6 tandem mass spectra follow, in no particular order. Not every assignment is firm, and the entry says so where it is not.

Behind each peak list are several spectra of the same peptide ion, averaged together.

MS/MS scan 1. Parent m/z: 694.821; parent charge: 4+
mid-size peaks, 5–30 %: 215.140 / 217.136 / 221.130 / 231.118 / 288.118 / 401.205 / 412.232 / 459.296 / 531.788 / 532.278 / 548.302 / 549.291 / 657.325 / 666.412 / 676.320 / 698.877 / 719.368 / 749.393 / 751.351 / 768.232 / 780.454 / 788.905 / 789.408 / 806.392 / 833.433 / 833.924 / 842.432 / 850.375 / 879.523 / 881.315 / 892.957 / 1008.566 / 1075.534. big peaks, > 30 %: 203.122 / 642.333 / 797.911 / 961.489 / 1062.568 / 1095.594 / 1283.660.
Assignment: MVPC(gsh)DFIAPAITHNPLSDHHQK [90%]
Modified residues: glutathionylation on C4
Bond coverage: 10 of 21
Order taken from the database: M1-V2, P3-I7, A10-I11, T12-H13, P15-L16, S17-D18, H20-K22
Matched peaks: 412.232 (y3); 549.291 (y4); 751.351 (y6); 961.489 (y8); 1075.534 (y9); 657.325 (y11^2); 749.393 (y13^2); 797.911 (y14^2); 532.278 (y14^3); 833.433 (y15^2); 231.118 (b2); 788.905 (y14-18^2); 203.122 (a2); 215.140 (internal IT); 768.232 (internal PC(gsh)DF); 881.315 (internal PC(gsh)DFI); 789.408 (y14-18^2 isotope); 833.924 (y15^2 isotope)

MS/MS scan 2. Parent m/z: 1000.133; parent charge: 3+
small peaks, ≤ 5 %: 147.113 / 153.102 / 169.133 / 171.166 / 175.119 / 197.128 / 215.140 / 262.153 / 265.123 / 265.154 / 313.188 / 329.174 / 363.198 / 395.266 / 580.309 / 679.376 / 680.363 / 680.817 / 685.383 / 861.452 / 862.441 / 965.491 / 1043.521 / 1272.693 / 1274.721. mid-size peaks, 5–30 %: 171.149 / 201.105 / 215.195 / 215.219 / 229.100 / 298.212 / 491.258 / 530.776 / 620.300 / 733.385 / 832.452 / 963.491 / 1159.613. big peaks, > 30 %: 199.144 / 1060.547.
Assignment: M(ox)SYSGERDNFAPHM(ox)ALVPMVIEQTSR [75%] or M(ox)SYSGERDNFAPH(ox)MALVPMVIEQTSR [5%]
Matched peaks under the best match: 175.119 (y1); 262.153 (y2); 363.198 (y3); 491.258 (y4); 620.300 (y5); 733.385 (y6); 832.452 (y7); 963.491 (y8); 1060.547 (y9); 530.776 (y9^2); 1159.613 (y10); 580.309 (y10^2); 1272.693 (y11); 1043.521 (y9-17); 169.133 (internal VP-28); 197.128 (internal VP); 201.105 (internal PM-28); 229.100 (internal PM)

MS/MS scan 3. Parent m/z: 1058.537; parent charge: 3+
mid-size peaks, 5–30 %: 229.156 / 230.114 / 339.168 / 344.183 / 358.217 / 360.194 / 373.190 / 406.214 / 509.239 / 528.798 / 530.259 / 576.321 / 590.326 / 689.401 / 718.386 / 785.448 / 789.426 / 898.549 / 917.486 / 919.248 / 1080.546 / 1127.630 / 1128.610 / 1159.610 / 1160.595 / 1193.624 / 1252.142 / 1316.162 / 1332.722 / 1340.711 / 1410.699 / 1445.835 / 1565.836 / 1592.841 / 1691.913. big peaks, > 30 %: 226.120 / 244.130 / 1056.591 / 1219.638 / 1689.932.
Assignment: VPLDPNVHQAIAM(ox)VESDDVAPGNVLGIMQK [55%]
Matched peaks: 406.214 (y3); 576.321 (y5); 689.401 (y6); 1056.591 (y10); 528.798 (y10^2); 1127.630 (y11); 718.386 (b7-17)

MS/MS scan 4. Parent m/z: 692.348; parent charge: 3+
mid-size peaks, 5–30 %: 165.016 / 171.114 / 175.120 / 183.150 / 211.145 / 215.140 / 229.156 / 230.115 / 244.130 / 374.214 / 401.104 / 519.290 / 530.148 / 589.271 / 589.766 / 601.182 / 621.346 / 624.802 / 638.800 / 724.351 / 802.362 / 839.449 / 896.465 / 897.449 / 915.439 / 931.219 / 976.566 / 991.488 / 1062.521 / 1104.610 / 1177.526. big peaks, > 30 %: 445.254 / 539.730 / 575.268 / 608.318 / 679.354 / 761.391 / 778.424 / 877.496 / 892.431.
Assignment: DF(no2)NEALVHQVVVAYAAGAR [99%]
Modified residues: nitration on F2
Bond coverage: 11 of 18
Order taken from the database: D1-V7, A16-G17
Matched peaks: 175.120 (y1); 374.214 (y4); 445.254 (y5); 608.318 (y6); 679.354 (y7); 778.424 (y8); 877.496 (y9); 976.566 (y10); 1104.610 (y11); 621.346 (y12^2); 915.439 (b17^2); 761.391 (y8-17); 171.114 (internal VA)

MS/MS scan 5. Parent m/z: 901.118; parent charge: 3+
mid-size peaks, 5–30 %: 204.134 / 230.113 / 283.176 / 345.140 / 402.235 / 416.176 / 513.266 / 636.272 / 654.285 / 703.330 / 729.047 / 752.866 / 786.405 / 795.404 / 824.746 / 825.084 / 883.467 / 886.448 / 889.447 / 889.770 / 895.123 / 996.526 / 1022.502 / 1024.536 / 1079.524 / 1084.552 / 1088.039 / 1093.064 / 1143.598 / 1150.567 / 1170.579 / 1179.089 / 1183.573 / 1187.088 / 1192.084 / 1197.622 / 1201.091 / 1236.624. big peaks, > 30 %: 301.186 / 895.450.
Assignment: TQDATHGNSLSHRVPGSIGQN(me)QTPGK [99%]
Modified residues: methylation on N21
Bond coverage: 12 of 25
Order taken from the database: T1-Q2, G7-R13, P15-G19, N21-Q22, G25-K26
Matched peaks: 204.134 (y2); 301.186 (y3); 402.235 (y4); 786.405 (y7); 1197.622 (y12); 1024.536 (y20^2); 1093.064 (y21^2); 1143.598 (y22^2); 1236.624 (y24^2); 824.746 (y24^3); 230.113 (b2); 345.140 (b3); 416.176 (b4); 654.285 (b6); 703.330 (b13^2); 752.866 (b14^2); 1022.502 (b20^2); 1150.567 (b22^2); 1201.091 (b23^2); 283.176 (y3-18); 513.266 (y5-17); 1084.552 (y21-17^2); 636.272 (b6-18); 1192.084 (b23-18^2); 895.123 (p-18^3); 895.450 (p-17^3); 825.084 (y24^3 isotope)

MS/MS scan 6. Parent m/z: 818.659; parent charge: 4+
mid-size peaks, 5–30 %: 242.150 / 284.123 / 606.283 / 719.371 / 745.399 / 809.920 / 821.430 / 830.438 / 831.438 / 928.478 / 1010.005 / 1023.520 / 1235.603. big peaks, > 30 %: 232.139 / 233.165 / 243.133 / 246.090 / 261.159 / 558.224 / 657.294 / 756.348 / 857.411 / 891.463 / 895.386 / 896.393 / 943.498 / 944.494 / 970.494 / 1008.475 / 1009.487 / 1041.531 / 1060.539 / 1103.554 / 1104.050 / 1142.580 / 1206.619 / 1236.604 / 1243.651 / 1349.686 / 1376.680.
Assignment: MLSLGNQQW(ox)NNLSI(me)VSQPTANGTQVEAQGR [30%] or M(ox)LSLGNQQWNNLSI(me)VSQPTANGTQVEAQGR [30%]
Matched peaks under the best match: 232.139 (y2); 928.478 (y9-17); 1041.531 (y10-18); 1376.680 (y25-18^2)

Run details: Sample from Escherichia coli. Fragmented using HCD.